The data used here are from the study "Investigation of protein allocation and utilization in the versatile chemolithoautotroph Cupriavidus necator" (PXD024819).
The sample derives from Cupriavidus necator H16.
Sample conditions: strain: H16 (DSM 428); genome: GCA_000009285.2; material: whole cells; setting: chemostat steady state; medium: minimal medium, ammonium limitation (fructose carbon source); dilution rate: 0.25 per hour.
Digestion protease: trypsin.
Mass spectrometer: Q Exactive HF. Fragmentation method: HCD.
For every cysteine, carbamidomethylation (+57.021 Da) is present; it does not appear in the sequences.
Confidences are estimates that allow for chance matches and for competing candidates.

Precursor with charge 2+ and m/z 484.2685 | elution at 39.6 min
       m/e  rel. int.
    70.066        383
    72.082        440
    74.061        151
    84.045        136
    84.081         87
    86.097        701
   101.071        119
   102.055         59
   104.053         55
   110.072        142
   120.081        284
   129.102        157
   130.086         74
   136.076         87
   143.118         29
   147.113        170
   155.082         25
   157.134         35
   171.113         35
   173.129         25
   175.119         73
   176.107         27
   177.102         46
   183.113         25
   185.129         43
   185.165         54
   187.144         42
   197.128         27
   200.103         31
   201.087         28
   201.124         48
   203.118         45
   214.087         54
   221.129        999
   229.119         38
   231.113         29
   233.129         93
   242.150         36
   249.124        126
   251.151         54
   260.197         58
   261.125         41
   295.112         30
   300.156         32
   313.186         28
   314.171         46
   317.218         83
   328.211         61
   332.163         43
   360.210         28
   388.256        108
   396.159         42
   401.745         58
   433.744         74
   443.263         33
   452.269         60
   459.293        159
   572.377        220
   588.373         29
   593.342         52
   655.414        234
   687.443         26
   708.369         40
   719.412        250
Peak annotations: 147.113 = y1 +K, 260.197 = y2 +L, 317.218 = y3 +G, 388.256 = y4 +A, 459.293 = y5 +A, 572.377 = y6 +L, 719.412 = y7 +M(+15.99), 360.210 = y7++, 433.744 = y8++ +F, 249.124 = b2 +TF, 396.159 = b3 +M(+15.99), 129.102 = y1-H2O, 130.086 = y1-NH3, 655.414 = y7-CH4SO, 328.211 = y7-CH4SO++, 401.745 = y8-CH4SO++, 231.113 = b2-H2O, 332.163 = b3-CH4SO, 74.061 = a1, 221.129 = a2, 452.269 = precursor-CH4SO++, 143.118 = GL-CO internal, 157.134 = LA-CO internal, 171.113 = GL internal, 185.129 = LA internal, 200.103 = AAG internal, 242.150 = AGL internal, 261.125 = M(+15.99)L internal, 295.112 = FM(+15.99) internal, 313.186 = LAAG internal, 84.081 = immonium K-NH3, 86.097 = immonium L/I, 104.053 = immonium M, 120.081 = immonium F
Assignment: TFM(+15.99)LAAGLK (prob. 0.99)
PTMs: oxidation on M3 | Formula: C44H74N10O12S | Calculated mass: 966.5208 Da | Precursor mass error: +1.7 ppm | Bond coverage: 8 of 8 | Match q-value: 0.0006 | Precursor neutral mass: 966.522 Da | Stretches of unproven order: none